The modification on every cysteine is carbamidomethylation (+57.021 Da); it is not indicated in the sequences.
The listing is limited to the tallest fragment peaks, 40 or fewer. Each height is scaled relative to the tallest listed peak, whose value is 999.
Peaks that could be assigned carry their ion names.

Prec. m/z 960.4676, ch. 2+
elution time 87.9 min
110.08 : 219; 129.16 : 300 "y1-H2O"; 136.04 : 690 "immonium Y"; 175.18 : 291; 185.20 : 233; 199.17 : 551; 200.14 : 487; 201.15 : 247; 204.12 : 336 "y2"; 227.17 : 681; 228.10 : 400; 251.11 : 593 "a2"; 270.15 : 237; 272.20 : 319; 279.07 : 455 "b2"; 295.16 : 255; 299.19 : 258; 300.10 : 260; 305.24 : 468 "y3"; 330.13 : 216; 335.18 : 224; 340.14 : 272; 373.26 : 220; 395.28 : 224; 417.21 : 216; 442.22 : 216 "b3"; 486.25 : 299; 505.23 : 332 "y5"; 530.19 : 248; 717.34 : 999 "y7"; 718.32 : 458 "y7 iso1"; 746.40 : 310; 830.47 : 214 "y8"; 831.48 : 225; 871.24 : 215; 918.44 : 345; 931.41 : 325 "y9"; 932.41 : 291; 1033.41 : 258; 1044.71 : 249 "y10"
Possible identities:
  DYYSSLM[+15.9949]LTLPDSITGK, 0.99
Mods: oxidation on M7
Elemental formula: C85H134N18O30S
Calculated mass: 1918.9234 Da
Error: -1.4 ppm
Share of listed intensity explained: 41%
Cleavages seen: 9 of 16
Source protein: Virion structural protein (SPN3US_0171, G5DER4)
Protein positions: 211-227
Residues the ladder does not order: D1-Y2, S4-M7, P11-D12, S13-I14, G16-K17

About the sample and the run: The sample was sourced from Salmonella phage SPN3US. Sample details: material: cells; medium: M9CA medium with glucose. The proteins had been digested by trypsin. Spectra were acquired on Orbitrap Fusion Lumos. Expect fragment mass errors of up to 0.5 m/z.